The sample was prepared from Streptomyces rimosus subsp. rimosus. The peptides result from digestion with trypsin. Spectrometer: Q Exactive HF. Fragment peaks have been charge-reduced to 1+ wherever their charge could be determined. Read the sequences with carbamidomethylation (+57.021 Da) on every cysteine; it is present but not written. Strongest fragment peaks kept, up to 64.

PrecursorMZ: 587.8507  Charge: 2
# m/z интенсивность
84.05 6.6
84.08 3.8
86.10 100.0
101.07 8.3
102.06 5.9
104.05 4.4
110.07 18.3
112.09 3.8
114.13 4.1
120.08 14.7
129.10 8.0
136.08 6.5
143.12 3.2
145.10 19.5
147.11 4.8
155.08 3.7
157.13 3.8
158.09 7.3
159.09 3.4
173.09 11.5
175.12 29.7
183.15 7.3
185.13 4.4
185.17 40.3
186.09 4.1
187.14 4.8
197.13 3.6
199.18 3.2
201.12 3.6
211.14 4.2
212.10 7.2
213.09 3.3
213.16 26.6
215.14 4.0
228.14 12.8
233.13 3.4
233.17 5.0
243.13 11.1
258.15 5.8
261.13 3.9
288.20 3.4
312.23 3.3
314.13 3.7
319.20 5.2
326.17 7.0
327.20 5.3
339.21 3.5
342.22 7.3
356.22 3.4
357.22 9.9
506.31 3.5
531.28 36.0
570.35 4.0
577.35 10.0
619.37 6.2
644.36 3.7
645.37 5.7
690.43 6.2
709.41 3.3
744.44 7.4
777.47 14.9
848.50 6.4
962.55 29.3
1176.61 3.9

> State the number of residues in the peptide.
Residue count: 11.

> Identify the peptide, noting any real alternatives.
1. LVNASLAAFLR: very high

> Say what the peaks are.
86.10 -> Imm-L/I, 112.09 -> Imm-R-17, 120.08 -> Imm-F, 157.13 -> internal-LA-28, 158.09 -> y1-17, 175.12 -> y1, 185.13 -> internal-LA, 185.17 -> a2, 186.09 -> internal-NA, 201.12 -> internal-SL, 213.16 -> b2, 288.20 -> y2, 327.20 -> b3, 506.31 -> y4, 577.35 -> y5, 690.43 -> y6, 777.47 -> y7, 848.50 -> y8, 962.55 -> y9

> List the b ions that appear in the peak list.
b2 and b3.